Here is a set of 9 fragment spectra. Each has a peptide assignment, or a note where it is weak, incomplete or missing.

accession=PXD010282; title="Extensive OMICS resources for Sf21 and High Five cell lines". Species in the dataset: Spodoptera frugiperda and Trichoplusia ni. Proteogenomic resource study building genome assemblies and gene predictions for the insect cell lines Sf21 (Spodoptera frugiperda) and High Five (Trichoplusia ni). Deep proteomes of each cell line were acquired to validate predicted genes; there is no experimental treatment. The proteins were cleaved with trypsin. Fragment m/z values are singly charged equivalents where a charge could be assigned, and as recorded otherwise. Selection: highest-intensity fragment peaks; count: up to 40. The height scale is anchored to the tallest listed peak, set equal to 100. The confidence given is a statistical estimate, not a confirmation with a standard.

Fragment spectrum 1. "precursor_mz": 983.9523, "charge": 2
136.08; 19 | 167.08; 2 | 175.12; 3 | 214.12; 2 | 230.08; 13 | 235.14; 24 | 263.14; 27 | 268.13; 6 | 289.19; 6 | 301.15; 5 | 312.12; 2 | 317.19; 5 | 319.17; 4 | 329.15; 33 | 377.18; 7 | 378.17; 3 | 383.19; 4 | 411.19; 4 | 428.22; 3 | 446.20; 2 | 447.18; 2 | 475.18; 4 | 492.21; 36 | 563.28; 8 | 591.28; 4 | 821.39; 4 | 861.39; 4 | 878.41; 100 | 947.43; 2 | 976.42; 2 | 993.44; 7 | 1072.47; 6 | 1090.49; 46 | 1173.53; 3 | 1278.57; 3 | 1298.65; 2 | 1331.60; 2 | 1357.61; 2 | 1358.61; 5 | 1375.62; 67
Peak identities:
136.08: imm Y
175.12: y1
214.12: int. VN
230.08: int. ND
235.14: a2
263.14: b2
319.17: y3
329.15: int. VND
377.18: b3
383.19: int. PSTP
428.22: int. VNDV
475.18: b4-NH3
492.21: b4
563.28: a5
591.28: b5
821.39: y7
861.39: y8-NH3
878.41: y8
976.42: y9-NH3
993.44: y9
1090.49: y10
1173.53: y11-H2O
1278.57: y12
1357.61: y13-H2O
1358.61: y13-NH3
1375.62: y13
Matches:
1. YVNDVPSTPN[+0.9840]GPNYQSGR via the M+1 peak (90%)
Observed mass: 1965.890 Da (M+1 peak); Order taken from the database: Y1-V2, S7-T8, P12-Q15, S16-G17

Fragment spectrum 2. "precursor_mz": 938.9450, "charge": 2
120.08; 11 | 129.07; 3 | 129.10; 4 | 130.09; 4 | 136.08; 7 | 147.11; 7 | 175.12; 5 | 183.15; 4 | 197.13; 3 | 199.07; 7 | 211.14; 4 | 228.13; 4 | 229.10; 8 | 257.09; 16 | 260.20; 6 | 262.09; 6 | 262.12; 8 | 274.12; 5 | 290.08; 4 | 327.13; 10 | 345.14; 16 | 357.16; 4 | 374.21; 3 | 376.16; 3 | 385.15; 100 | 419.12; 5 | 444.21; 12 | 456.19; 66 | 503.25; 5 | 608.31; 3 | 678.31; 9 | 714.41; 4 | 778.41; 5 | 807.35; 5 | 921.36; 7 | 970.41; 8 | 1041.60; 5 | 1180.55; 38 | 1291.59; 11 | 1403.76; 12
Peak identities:
129.10: y1-H2O
130.09: y1-NH3
136.08: imm Y
147.11: y1
183.15: int. PL-CO
211.14: int. PL
229.10: a2
257.09: b2
260.20: y2
262.09: int. EC[+57.0215]-CO
290.08: int. EC[+57.0215]
357.16: a3
374.21: int. PLY
385.15: b3
419.12: int. EC[+57.0215]E
456.19: b4
503.25: int. PLYE
678.31: y5
807.35: y6
970.41: y7
1180.55: y9
1291.59: y10-NH3
Matches:
1. C[+39.9949]LQALQPLYEC[+57.0215]EELK (75%)
2. another sequence or form (25%)
Observed mass: 1875.875 Da

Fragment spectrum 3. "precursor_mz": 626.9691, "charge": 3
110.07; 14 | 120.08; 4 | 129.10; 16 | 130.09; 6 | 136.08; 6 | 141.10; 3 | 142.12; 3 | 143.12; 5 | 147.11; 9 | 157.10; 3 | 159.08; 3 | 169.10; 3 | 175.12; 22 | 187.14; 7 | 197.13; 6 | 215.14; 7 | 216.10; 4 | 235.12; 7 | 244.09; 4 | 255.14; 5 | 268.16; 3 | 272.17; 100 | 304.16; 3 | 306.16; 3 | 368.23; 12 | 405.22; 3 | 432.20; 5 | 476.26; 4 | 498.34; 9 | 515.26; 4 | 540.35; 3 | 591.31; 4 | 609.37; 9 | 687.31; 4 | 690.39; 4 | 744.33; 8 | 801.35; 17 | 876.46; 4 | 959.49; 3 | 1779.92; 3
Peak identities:
110.07: imm H
141.10: int. AP-CO
159.08: int. TG
169.10: int. AP
175.12: y1
187.14: a2
197.13: b2-H2O
215.14: b2
216.10: int. TGG
235.12: int. PH
244.09: int. DQ
255.14: y2-NH3
268.16: b3-H2O
272.17: y2
306.16: int. APH
405.22: int. PHAV
476.26: int. PHAVA
515.26: y4
687.31: y6
690.39: b7
744.33: y7
801.35: y8
876.46: b9
959.49: b10-H2O
Matches:
1. ITAPHAVADTTGGGDQDPR (99%)
Observed mass: 1877.885 Da; Order taken from the database: I1-T2, A3-V7, A8-D9, G14-D15, Q16-D17

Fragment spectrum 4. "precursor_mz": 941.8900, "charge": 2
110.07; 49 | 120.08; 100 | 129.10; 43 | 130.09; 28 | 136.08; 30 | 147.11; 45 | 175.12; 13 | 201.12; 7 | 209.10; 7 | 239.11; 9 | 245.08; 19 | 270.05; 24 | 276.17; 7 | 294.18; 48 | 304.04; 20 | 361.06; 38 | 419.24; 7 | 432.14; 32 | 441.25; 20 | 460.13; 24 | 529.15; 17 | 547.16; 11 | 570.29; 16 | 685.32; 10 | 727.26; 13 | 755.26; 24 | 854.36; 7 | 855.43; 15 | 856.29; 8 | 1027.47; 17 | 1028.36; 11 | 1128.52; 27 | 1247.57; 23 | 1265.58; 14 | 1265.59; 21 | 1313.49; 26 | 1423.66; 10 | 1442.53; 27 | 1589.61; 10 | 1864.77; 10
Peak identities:
110.07: imm H
120.08: imm F
129.10: y1-H2O
130.09: y1-NH3
147.11: y1
209.10: int. AH
239.11: int. HT
245.08: int. DE
276.17: y2-H2O
294.18: y2
304.04: b2
361.06: b3
432.14: a4
441.25: y3
460.13: b4
529.15: b5-H2O
547.16: b5
570.29: y4
685.32: y5
727.26: a7
755.26: b7
855.43: y7
1027.47: y9
1028.36: b10
1128.52: y10
1247.57: y11-H2O
1265.58: y11
1313.49: b13
1442.53: b14
1589.61: b15
Matches:
1. C[+39.9949]C[+57.0215]GVSAHTGDGLDEFFK (90%)
Observed mass: 1881.765 Da; Order taken from the database: C1-C2, G9-D10, G11-L12

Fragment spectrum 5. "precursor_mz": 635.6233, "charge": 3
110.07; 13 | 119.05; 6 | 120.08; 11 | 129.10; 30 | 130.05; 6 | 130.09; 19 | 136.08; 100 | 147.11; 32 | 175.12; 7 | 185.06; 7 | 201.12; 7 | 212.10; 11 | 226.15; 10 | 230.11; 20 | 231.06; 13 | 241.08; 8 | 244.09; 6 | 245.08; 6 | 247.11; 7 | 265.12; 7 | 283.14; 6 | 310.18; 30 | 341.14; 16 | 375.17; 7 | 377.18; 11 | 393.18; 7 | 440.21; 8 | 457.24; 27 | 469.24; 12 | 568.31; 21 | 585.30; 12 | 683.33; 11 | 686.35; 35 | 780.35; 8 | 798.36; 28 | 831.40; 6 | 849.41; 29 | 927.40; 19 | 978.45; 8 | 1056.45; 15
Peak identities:
120.08: imm F
129.10: y1-H2O
130.09: y1-NH3
136.08: imm Y
147.11: y1
212.10: int. PN
226.15: b2
230.11: int. TQ
231.06: int. N[+0.9840]D
244.09: int. NE
245.08: int. DE
247.11: int. YT-H2O
265.12: int. YT
310.18: y2
341.14: int. PNE
375.17: int. YTQ-H2O
377.18: int. TQF
393.18: int. YTQ
440.21: y3-NH3
457.24: y3
469.24: b4
568.31: b5
585.30: y4
683.33: b6
686.35: y5
780.35: b7-H2O
798.36: b7
831.40: y6-H2O
849.41: y6
927.40: b8
978.45: y7
1056.45: b9
Matches:
1. KPNEVN[+0.9840]DEEYTQFYK (98%)
Observed mass: 1903.848 Da; Order taken from the database: K1-P2, N3-E4

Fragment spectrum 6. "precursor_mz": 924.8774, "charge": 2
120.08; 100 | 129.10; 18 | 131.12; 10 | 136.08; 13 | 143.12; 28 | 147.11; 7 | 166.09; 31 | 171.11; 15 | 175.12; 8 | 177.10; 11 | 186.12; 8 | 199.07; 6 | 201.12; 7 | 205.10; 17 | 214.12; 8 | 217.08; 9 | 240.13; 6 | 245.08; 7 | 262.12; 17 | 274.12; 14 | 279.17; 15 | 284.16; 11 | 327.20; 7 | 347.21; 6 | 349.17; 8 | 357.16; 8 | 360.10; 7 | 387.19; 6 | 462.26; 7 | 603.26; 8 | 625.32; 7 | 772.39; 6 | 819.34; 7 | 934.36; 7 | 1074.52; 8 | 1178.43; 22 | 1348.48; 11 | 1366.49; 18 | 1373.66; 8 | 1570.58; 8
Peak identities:
120.08: imm F
143.12: int. GL-CO
166.09: y1
171.11: int. GL
177.10: int. GF-CO
199.07: int. ES-H2O
205.10: int. GF
217.08: int. ES
240.13: b2-H2O
245.08: int. ED
262.12: int. GFG
279.17: y2
360.10: int. DED
387.19: b3
603.26: b5
819.34: b7
934.36: b8
1178.43: b10
1348.48: b12-H2O
1366.49: b12
1570.58: b14
Matches:
1. KEESESEDEDMGFGLF (99%)
Observed mass: 1847.740 Da; Order taken from the database: K1-E3, S4-E5, S6-E7, E9-D10, M11-G12, F13-G14

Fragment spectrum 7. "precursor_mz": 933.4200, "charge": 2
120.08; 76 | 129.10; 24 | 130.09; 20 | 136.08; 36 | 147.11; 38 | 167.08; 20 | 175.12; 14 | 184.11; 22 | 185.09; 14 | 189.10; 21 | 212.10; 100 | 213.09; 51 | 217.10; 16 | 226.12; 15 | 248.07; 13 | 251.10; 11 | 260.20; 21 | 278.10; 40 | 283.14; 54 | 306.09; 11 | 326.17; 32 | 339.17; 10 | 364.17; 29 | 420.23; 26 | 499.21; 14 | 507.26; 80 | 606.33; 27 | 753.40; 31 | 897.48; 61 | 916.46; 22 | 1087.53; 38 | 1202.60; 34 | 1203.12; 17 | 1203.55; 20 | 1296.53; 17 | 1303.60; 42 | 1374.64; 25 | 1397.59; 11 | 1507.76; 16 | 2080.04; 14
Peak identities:
120.08: imm F
129.10: y1-H2O
130.09: y1-NH3
136.08: imm Y
147.11: y1
184.11: int. PN-CO
185.09: int. DP-CO
212.10: int. PN
213.09: int. DP
248.07: int. SC[+57.0215]
251.10: a2
260.20: y2
283.14: int. PNA
420.23: y3
499.21: int. PNATD
507.26: y4
606.33: y5
753.40: y6
916.46: y7
1087.53: y9
1303.60: y11
1374.64: y12
Matches:
1. YDPNATDGNYFVSC[+57.0215]IK via the M+2 peak (99%)
Observed mass: 1864.825 Da (M+2 peak); Order taken from the database: Y1-N4, T6-D7, G8-N9

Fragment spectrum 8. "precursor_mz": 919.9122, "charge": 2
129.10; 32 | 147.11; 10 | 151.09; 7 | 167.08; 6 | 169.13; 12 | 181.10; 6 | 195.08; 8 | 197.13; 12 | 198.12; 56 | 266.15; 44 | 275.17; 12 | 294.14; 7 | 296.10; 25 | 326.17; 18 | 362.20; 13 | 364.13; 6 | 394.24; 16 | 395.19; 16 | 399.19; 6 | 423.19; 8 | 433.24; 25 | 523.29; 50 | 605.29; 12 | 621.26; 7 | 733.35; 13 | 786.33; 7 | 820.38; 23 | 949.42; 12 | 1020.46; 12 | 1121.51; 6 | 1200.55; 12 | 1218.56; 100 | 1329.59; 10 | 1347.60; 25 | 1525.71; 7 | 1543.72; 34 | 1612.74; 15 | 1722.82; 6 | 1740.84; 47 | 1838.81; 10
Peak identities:
129.10: y1-H2O
147.11: y1
169.13: int. PV-CO
197.13: int. PV
198.12: b2-H3PO4
275.17: y3
296.10: b2
326.17: int. PVE
362.20: y4
364.13: int. S[+79.9663]PV
394.24: b4-H3PO4
399.19: int. EPTA
433.24: y5
523.29: b5-H3PO4
605.29: y7
621.26: b5
733.35: y9
820.38: y10
949.42: y11
1020.46: y12
1121.51: y13
1200.55: y14-H2O
1218.56: y14
1329.59: y15-H2O
1347.60: y15
1525.71: y17-H2O
1543.72: y17
1612.74: y18-H3PO4
1838.81: precursor
Matches:
1. KS[+79.9663]PVEPTAESGAGDASGAK (80%)
2. another sequence or form (20%)
Observed mass: 1837.810 Da

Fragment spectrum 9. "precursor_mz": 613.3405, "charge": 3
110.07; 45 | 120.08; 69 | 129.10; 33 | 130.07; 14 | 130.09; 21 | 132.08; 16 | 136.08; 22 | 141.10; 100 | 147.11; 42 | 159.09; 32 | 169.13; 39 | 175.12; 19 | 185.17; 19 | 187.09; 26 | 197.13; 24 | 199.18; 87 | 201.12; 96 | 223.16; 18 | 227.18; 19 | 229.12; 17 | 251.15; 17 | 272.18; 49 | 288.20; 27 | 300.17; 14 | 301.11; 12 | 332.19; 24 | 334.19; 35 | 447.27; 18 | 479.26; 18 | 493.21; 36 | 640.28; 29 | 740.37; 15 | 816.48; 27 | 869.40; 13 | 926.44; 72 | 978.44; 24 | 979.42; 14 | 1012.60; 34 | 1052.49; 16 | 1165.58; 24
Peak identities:
110.07: imm H
120.08: imm F
129.10: y1-H2O
130.09: y1-NH3
147.11: y1
199.18: a2
227.18: b2
301.11: int. DGQ
334.19: int. PVH
447.27: int. IPVH
1052.49: y9
1165.58: y10
Matches:
1. LIPVHILFTEDGQLDK (70%)
2. another sequence or form (30%)
Observed mass: 1837.000 Da